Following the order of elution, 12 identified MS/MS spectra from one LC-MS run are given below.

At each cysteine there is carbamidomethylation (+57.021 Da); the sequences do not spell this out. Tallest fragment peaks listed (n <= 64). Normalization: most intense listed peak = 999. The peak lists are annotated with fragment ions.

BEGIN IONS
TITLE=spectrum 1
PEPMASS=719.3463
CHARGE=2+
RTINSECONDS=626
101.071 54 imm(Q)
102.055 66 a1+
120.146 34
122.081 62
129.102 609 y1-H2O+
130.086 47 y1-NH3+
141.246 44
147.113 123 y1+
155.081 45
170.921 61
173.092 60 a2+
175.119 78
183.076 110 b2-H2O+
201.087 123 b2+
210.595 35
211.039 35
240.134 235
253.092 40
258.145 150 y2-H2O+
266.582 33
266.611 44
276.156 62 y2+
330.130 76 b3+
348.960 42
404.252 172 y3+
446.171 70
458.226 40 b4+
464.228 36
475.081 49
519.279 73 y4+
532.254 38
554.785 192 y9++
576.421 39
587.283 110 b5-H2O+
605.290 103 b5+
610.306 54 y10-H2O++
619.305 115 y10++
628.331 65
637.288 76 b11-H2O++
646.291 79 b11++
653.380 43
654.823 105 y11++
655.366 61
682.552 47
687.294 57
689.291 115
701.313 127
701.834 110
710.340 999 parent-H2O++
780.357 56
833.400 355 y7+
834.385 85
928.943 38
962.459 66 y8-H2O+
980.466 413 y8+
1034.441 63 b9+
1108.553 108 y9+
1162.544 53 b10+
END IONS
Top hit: EAEKFGQEDKEK (secure, 99%)

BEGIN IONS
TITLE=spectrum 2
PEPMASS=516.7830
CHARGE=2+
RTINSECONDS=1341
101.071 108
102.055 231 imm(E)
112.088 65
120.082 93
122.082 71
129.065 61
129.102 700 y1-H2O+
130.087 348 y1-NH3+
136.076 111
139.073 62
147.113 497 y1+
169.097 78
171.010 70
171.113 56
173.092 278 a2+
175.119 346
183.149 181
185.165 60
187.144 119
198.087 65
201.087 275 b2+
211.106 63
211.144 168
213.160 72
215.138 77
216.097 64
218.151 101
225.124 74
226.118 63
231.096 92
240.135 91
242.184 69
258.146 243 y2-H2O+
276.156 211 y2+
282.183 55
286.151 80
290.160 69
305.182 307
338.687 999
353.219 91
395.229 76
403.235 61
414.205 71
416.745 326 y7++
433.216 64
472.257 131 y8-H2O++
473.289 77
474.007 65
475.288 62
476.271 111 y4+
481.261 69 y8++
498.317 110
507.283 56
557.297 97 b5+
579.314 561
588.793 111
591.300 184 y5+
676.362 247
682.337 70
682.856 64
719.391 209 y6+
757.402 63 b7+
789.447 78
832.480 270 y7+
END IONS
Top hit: AELKDSIEK (secure, 99%)

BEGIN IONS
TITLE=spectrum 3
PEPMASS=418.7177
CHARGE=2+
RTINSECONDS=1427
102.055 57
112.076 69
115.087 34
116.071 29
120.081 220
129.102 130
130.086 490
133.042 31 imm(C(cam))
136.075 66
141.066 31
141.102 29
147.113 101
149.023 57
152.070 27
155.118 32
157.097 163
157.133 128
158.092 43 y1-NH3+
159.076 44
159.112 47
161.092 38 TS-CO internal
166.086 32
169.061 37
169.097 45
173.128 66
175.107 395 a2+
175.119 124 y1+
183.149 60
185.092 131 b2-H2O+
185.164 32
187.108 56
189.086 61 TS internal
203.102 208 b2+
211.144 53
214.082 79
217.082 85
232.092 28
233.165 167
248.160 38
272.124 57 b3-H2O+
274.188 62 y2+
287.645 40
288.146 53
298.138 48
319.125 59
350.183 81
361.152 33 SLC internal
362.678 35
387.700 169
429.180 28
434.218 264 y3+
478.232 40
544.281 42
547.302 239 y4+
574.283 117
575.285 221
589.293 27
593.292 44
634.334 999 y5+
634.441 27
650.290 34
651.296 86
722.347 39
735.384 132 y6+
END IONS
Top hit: TTSLCVR (secure, 99%)

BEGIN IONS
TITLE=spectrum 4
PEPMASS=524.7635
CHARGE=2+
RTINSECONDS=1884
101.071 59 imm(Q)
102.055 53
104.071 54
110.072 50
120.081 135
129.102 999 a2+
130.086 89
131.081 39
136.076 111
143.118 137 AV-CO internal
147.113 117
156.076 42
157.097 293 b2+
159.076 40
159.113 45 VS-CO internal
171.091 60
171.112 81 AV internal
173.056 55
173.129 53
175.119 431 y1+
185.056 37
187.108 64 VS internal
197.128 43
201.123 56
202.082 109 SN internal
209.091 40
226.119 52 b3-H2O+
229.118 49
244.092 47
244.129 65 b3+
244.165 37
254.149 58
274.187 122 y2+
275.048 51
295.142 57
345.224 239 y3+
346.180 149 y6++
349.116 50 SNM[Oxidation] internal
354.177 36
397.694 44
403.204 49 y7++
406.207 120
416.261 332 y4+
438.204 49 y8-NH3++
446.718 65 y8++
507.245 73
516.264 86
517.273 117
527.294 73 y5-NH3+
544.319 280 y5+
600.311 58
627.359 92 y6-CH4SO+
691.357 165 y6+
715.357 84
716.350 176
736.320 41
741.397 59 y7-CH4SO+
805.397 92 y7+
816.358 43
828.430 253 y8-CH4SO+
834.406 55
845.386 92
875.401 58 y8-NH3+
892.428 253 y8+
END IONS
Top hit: GVSNM[Oxidation]QAAVR (secure, 99%)

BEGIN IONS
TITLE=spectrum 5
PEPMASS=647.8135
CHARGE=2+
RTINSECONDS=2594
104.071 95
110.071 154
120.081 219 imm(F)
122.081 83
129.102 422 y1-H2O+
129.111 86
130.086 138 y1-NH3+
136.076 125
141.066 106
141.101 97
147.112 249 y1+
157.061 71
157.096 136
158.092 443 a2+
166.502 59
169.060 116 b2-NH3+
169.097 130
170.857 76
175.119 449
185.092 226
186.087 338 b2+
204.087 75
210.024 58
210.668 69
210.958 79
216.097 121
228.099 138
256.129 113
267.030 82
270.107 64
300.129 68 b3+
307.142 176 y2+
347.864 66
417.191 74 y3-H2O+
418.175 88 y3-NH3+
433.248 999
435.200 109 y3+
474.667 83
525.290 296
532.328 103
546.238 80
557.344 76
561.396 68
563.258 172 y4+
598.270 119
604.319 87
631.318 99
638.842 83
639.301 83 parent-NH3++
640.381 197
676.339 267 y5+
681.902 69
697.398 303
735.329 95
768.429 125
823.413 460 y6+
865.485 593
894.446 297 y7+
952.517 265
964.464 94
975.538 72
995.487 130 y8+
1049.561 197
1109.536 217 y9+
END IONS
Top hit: NANTAFLQQCK (secure, 99%)

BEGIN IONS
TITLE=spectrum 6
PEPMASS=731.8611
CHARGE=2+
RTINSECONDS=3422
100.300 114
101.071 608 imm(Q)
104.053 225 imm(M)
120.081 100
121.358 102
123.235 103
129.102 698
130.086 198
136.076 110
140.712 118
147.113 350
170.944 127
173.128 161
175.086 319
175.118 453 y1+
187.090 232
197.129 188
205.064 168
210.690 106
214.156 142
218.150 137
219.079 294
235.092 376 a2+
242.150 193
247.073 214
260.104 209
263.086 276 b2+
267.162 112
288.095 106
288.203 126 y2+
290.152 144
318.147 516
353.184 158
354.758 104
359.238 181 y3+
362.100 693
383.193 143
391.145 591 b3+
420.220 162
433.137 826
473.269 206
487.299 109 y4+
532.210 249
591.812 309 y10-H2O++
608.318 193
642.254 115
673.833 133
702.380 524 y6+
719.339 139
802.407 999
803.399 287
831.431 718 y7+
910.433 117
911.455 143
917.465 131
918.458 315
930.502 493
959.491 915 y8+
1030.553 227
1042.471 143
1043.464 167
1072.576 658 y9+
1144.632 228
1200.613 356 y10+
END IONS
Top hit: MMQLQESQQALR (secure, 99%)

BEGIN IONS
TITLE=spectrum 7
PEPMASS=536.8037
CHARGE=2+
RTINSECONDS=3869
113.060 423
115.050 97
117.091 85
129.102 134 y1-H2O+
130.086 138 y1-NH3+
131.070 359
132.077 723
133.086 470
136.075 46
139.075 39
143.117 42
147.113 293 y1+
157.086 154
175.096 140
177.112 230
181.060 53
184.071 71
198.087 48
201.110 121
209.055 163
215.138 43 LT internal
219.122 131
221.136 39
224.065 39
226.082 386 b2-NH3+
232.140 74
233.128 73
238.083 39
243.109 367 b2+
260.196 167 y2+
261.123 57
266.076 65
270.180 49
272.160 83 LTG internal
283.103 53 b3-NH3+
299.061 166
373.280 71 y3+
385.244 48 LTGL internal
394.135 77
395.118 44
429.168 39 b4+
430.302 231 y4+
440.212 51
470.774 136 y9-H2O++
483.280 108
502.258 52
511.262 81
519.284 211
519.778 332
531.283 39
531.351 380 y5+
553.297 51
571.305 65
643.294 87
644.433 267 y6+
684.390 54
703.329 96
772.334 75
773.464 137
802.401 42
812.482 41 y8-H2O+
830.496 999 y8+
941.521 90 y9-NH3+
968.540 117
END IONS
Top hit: NQGELTGLLK (secure, 99%)

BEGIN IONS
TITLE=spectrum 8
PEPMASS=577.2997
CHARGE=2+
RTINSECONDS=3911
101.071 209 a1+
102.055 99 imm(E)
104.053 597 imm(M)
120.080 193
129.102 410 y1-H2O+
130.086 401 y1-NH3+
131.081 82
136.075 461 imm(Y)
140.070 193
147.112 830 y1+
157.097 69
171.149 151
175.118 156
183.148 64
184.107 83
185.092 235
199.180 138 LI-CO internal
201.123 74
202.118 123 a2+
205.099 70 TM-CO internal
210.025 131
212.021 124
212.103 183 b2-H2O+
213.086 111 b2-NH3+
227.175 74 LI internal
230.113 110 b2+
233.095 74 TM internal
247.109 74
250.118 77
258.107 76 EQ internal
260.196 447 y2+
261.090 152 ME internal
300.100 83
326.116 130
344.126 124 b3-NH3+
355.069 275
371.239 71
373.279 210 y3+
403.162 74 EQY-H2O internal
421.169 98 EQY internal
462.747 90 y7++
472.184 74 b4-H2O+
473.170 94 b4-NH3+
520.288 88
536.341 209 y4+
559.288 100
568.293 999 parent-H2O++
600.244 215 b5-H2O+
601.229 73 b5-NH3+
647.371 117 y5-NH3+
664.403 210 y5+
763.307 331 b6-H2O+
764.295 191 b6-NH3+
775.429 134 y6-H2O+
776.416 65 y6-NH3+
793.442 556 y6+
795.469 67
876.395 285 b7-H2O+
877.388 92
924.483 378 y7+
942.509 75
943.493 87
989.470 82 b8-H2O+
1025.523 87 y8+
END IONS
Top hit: QTMEQYLIK (secure, 99%)

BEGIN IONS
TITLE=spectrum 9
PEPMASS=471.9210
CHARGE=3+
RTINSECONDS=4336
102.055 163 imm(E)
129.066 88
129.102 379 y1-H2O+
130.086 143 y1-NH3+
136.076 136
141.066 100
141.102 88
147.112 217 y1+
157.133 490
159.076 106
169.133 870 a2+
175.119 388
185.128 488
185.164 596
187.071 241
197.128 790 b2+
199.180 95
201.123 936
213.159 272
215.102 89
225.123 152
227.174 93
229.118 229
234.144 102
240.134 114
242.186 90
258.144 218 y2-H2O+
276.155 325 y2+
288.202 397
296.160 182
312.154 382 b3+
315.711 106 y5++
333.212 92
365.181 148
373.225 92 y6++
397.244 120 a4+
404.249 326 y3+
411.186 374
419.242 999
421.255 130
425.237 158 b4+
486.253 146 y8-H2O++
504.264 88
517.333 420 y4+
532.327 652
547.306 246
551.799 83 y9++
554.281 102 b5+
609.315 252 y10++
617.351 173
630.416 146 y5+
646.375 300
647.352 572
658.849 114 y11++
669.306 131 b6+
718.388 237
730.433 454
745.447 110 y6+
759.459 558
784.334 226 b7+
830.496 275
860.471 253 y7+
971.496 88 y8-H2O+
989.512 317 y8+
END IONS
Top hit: PVDIEDDLLKEK (secure, 99%)
Further peaks fit a co-eluting peptide: LALVDVVSK/2 at m/z 472.30, with 185.128 is b2+; 234.144 is y2+; 333.212 is y3+; 547.306 is y5+; 646.375 is y6+; 759.459 is y7+; 830.496 is y8+

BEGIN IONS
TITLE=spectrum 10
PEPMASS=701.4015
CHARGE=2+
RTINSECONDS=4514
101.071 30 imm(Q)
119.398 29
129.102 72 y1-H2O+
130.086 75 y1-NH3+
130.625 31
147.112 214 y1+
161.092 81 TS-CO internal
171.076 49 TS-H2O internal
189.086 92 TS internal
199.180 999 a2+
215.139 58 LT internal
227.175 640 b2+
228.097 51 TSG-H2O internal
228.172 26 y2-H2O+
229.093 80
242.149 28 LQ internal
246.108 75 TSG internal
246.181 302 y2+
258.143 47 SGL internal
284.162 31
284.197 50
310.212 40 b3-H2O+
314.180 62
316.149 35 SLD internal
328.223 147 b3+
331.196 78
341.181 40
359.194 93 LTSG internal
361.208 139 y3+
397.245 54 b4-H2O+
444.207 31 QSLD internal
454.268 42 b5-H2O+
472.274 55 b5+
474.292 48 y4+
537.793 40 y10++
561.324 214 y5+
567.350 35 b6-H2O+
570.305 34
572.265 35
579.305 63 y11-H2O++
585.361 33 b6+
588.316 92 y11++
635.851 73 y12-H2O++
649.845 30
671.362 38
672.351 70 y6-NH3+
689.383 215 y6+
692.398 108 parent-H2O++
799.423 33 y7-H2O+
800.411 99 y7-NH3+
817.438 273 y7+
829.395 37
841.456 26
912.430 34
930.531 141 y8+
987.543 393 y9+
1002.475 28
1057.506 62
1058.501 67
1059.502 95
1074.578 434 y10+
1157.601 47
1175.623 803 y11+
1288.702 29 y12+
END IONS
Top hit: LLTSGLQQSLDVK (secure, 99%)

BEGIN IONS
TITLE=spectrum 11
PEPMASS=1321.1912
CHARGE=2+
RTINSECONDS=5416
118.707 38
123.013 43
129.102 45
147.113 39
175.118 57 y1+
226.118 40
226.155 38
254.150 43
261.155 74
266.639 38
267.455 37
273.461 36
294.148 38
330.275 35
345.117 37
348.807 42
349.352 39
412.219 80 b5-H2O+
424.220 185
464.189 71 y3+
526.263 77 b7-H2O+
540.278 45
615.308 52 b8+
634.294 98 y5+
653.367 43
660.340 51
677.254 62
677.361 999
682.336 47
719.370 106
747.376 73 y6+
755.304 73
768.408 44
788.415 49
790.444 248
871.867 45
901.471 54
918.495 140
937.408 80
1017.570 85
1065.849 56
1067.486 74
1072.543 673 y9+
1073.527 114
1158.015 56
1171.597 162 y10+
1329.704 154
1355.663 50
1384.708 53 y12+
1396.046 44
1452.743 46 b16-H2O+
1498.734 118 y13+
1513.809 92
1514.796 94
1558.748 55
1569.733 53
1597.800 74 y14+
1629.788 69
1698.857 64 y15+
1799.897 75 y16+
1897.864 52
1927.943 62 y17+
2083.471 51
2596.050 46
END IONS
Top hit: VASATGGAVQTTVNNVVPEVLGICER (probable, 90%)

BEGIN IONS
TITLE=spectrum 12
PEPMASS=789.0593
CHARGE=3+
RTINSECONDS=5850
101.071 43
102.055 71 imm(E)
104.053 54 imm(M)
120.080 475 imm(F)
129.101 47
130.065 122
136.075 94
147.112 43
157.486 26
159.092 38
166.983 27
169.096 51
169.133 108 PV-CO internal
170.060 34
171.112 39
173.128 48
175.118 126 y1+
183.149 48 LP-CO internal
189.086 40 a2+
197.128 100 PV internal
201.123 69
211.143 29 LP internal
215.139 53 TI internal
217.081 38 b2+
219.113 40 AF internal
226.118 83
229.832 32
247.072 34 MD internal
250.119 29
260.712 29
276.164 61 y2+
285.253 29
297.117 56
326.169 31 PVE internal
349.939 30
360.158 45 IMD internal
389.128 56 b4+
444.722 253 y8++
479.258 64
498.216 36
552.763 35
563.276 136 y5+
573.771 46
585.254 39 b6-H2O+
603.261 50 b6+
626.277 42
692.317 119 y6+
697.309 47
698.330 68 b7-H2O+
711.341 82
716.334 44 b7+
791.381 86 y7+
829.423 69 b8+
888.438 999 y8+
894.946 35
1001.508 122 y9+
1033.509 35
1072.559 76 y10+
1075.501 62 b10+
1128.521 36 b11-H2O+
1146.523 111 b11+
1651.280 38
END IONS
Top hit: TDGDTIIIMDAFALPVEGTETR (secure, 99%)

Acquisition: The sample was sourced from Marchantia polymorpha. Sample conditions: run type: fraction series; material: thallus with rhizoids; pooled conditions: Tak-1, Tak-2, Mpfer-1, Mpmri-1; extract: strong cation exchange fractionation; fraction: SCX fraction 6. The peptides come from proteins digested with trypsin. The fragmentation method was HCD, and the measurements were made on Q Exactive Plus.